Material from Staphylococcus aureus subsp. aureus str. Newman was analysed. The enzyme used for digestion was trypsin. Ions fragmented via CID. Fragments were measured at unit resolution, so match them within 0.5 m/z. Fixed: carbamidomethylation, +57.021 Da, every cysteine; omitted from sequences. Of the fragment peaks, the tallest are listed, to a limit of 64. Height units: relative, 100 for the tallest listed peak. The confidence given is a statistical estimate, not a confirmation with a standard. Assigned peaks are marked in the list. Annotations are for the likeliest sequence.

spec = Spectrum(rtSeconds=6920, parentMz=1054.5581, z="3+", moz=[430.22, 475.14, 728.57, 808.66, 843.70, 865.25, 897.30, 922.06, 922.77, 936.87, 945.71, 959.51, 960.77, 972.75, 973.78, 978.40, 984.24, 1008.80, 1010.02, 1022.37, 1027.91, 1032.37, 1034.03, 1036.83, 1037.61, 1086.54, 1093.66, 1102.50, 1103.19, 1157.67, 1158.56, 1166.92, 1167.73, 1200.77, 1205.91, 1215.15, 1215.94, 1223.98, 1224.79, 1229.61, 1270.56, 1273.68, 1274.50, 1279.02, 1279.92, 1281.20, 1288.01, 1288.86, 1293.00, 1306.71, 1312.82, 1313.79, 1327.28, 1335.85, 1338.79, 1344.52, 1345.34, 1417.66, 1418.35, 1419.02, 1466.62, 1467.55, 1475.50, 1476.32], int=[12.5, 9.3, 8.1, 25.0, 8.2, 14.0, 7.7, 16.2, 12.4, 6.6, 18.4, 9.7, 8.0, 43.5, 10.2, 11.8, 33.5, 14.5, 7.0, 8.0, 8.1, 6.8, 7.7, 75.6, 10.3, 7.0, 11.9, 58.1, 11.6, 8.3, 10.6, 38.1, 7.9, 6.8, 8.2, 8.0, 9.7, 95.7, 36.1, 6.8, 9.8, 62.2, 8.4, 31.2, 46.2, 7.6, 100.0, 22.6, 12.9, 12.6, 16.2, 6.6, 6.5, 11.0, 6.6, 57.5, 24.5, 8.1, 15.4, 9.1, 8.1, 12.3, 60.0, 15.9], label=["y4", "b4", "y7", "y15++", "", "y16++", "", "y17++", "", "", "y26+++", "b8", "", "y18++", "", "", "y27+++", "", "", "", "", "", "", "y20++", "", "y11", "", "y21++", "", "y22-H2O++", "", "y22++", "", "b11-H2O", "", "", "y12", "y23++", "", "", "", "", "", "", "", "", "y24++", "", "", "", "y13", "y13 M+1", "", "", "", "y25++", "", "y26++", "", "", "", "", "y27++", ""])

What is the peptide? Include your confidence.
  VIDFLQNEMGATNIRFPETSGIGIKPVSK (prob. 99%)

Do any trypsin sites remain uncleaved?
1 altogether: after R15.

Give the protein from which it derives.
Isocitrate dehydrogenase [NADP] (icd, P65099), residues 165 to 193.

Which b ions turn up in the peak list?
b4 and b8.

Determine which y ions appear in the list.
y4, y7, y11, y12, y13, y15, y16, y17, y18, y20, y21, y22, y23, y24, y25, y26 and y27.